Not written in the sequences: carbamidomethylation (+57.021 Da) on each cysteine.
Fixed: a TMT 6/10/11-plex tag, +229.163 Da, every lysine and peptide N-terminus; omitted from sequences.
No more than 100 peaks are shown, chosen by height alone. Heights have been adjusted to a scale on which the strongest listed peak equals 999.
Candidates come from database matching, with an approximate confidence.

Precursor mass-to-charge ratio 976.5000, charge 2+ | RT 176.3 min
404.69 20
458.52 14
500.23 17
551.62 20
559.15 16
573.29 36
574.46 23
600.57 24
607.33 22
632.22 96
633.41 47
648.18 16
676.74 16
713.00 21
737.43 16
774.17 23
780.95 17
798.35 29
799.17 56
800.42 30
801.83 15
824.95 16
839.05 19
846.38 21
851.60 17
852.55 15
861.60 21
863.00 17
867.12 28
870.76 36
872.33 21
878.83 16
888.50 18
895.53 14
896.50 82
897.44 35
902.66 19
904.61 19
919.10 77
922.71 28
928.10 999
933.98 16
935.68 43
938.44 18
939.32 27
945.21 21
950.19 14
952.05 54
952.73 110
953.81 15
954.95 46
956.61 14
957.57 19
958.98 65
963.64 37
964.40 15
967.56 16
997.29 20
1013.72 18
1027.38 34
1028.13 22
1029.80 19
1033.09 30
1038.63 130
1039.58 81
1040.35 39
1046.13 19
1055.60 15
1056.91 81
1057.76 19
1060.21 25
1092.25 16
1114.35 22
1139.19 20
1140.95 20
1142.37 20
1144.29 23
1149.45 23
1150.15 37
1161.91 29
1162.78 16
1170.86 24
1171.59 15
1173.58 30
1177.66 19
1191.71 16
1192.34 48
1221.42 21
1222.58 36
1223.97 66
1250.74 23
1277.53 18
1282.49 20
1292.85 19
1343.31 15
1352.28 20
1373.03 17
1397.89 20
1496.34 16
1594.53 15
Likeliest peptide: DLDLLASVPS[Phospho]PSSVSR
Reliability: very likely, 90%
Chemical formula: C78[13C]4H140N20[15N]O31P
Calculated monoisotopic mass: 1950.9866 Da
Mass error: -0.6 ppm
Source protein: Stromal membrane-associated protein 2 (Smap2, Q7TN29)
Location: 210-225
Protein's organism: Mus musculus
Residues the ladder does not order: D1-D3, L4-V8, P11-R16
Peak assignments: {"1038.63": "b8-H2O+", "632.22": "y6+", "896.50": "y8+", "1039.58": "b8-H2O+ iso1", "1056.91": "b8+", "799.17": "y7+", "633.41": "y6+ iso1", "573.29": "b3+", "1222.58": "b10-H3PO4+", "798.35": "y8-H3PO4+", "1057.76": "b8+ iso1", "1055.60": "y11-H3PO4+"}

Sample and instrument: The sample was prepared from Mus musculus. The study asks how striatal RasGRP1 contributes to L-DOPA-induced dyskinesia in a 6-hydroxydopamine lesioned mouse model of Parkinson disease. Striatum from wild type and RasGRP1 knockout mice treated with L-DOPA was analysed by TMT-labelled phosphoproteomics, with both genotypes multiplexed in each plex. Sample conditions: material: striatum; treatment: L-DOPA; extract: phosphopeptide enrichment (Fe-NTA). The digestion used trypsin. Which instrument and fragmentation? Orbitrap Fusion and CID. MS2 resolution: low (0.5 m/z tolerance).